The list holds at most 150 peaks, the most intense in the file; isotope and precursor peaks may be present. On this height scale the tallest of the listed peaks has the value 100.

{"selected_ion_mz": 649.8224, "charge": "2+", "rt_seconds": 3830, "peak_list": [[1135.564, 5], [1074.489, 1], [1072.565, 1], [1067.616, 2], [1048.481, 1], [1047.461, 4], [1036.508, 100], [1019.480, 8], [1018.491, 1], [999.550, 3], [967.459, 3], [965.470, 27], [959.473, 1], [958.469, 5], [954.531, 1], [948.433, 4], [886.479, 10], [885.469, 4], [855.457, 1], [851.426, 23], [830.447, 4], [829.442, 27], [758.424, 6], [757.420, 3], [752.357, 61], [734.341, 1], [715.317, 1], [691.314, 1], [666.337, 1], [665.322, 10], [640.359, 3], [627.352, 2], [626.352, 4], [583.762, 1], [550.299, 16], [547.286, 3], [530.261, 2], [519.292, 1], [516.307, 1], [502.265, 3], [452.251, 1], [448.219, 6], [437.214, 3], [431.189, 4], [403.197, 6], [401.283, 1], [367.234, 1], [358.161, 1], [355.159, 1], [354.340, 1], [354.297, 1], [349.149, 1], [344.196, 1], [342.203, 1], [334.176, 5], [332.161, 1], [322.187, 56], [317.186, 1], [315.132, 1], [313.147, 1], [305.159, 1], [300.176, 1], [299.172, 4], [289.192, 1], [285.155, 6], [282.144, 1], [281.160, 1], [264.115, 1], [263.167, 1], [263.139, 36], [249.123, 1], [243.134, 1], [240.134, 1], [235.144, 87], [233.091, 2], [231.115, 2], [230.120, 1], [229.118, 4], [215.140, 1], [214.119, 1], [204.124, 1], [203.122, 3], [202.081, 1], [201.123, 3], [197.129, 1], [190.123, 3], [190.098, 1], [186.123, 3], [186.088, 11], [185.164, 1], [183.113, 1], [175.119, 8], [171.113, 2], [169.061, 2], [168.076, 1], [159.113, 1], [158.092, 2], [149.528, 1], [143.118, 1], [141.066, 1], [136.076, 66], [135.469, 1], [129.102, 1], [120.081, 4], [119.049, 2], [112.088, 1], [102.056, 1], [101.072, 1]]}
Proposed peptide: YVANVSDLDFR
ID confidence: 99%
Theoretical neutral mass: 1297.6303 Da; Error: -0.0 ppm; Matched intensity: 80%; Backbone bonds with an ion: 10 of 10; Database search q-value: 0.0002; Organism: Drosophila melanogaster; Measured neutral mass: 1297.630 Da; Order taken from the database: none
Assignments:
ion	m/z
imm. R-NH3	112.088
imm. F	120.081
imm. Y	136.076
VA-CO internal	143.118
y1-NH3	158.092
VA internal	171.113
y1	175.119
AN internal	186.088
NV-CO internal	186.123
DL-CO internal	201.123
NV internal	214.119
DL internal	229.118
DL internal iso1	230.120
a2	235.144
b2	263.139
VAN internal	285.155
y2-NH3	305.159
y2	322.187
b3	334.176
b4-NH3	431.189
y3	437.214
b4	448.219
a5	519.292
b5-NH3	530.261
b5	547.286
y4	550.299
y5	665.322
y6-H2O	734.341
y6	752.357
y7	851.426
y8-NH3	948.433
y8	965.470
y9-H2O	1018.491
y9-NH3	1019.480
y9	1036.508
y10	1135.564

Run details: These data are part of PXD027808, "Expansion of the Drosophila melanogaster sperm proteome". Sampled organism(s): Drosophila melanogaster. The sample: strain: w1118; material: sperm from seminal vesicles; time: 7 days old; medium: cornmeal medium. Proteolysis was carried out with trypsin. The instrument in this experiment was Q Exactive.